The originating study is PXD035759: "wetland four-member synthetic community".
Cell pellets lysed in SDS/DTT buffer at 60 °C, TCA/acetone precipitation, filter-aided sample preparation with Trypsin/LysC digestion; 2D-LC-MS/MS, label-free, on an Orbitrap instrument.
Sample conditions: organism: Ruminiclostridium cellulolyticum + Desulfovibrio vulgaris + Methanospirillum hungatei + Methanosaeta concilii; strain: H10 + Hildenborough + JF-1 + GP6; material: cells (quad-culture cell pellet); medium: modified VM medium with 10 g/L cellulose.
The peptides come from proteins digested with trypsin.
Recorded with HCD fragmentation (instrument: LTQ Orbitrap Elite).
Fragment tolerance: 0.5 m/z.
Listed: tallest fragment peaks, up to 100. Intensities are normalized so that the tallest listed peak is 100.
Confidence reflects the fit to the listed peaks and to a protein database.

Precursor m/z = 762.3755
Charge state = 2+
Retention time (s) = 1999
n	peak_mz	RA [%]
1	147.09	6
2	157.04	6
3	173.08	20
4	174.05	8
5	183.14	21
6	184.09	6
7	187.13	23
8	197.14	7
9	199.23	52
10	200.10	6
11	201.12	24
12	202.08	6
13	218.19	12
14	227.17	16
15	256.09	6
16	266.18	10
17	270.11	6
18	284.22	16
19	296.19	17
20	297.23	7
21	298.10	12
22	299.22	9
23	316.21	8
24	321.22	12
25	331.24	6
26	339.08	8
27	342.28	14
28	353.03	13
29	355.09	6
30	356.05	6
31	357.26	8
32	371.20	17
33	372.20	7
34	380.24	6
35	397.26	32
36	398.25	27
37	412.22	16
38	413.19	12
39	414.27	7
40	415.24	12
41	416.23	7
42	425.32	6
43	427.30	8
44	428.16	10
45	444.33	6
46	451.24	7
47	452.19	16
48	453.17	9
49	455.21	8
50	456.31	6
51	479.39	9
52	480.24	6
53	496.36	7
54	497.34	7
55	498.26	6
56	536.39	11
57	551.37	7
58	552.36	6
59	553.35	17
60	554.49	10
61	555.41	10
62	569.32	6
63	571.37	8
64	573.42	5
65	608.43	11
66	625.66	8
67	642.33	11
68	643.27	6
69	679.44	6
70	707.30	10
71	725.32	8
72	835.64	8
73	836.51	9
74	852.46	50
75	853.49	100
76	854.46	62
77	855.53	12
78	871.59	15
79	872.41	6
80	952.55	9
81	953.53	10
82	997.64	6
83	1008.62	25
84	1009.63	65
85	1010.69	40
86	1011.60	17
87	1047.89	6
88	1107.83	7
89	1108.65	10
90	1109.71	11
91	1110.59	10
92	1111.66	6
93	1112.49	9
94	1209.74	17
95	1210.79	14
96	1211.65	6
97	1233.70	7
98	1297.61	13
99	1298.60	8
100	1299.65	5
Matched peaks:
  147.09 y1
  321.22 y3
  452.19 y4
  551.37 y5
  608.43 y6
  1297.61 y13
  227.17 b2
  342.28 b3
  199.23 a2
  1298.60 y13 iso1
First choice: LIDADGAM[Oxidation]LGVMSSK, strong
Mods: oxidation on M8
Calculated mass: 1522.7371 Da
Precursor error: -0.4 ppm
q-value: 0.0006
Stretches of unproven order: A4-L9